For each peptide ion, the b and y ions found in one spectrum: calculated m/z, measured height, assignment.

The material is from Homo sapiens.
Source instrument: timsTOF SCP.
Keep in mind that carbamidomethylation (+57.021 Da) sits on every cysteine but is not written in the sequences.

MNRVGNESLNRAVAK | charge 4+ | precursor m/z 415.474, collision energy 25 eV
386.245 1000 <y(7) 2+>;
402.192 555 <b(3)>;
429.761 845 <y(8) 2+>;
494.283 677 <y(9) 2+>;
558.267 297 <b(10) 2+>;
658.399 568 <y(6)>;
672.325 484 <b(6)>;
721.370 187 <b(13) 2+>;
771.484 316 <y(7)>;
858.516 658 <y(8)>

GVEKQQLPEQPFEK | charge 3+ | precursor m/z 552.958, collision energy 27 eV
335.680 647 <b(6) 2+>;
392.222 461 <b(7) 2+>;
437.719 1000 <y(7) 2+>;
494.261 436 <y(8) 2+>;
520.277 365 <y(4)>;
648.335 220 <y(5)>;
670.352 473 <b(6)>;
686.367 295 <y(11) 2+>;
750.888 365 <y(12) 2+>;
777.378 183 <y(6)>;
783.436 133 <b(7)>;
874.430 361 <y(7)>;
987.515 295 <y(8)>

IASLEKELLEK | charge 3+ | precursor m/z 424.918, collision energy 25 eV
444.755 896 <y(7) 2+>;
501.298 1000 <y(8) 2+>;
502.324 610 <y(4)>;
544.814 883 <y(9) 2+>;
580.332 520 <y(10) 2+>;
759.461 578 <y(6)>;
771.425 617 <b(7)>;
888.504 409 <y(7)>

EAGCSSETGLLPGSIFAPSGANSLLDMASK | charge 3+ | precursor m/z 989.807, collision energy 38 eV
305.182 659 <y(3)>;
436.222 600 <y(4)>;
551.249 692 <y(5)>;
645.822 683 <y(13) 2+>;
681.340 1000 <y(14) 2+>;
777.417 417 <y(7)>;
931.969 717 <y(19) 2+>;
988.512 417 <y(20) 2+>;
992.399 92 <b(10)>;
1105.483 442 <b(11)>;
1290.636 417 <y(13)>

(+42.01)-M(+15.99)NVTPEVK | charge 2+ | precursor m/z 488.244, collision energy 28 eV
246.181 450 <y(2)>;
304.096 326 <b(2)>;
375.224 174 <y(3)>;
403.165 260 <b(3)>;
472.277 521 <y(4)>;
504.212 401 <b(4)>;
573.324 1000 <y(5)>;
672.393 355 <y(6)>;
786.436 611 <y(7)>

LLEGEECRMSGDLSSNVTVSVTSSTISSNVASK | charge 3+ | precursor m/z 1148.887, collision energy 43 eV
234.145 838 <y(2)>;
605.325 630 <y(6)>;
684.354 273 <y(14) 2+>;
692.357 435 <y(7)>;
784.412 624 <y(16) 2+>;
805.441 409 <y(8)>;
832.866 357 <b(15) 2+>;
889.888 545 <b(16) 2+>;
906.489 604 <y(9)>;
939.422 831 <b(17) 2+>;
1082.996 409 <b(20) 2+>;
1181.601 468 <y(12)>;
1183.054 455 <b(22) 2+>;
1377.152 1000 <b(26) 2+>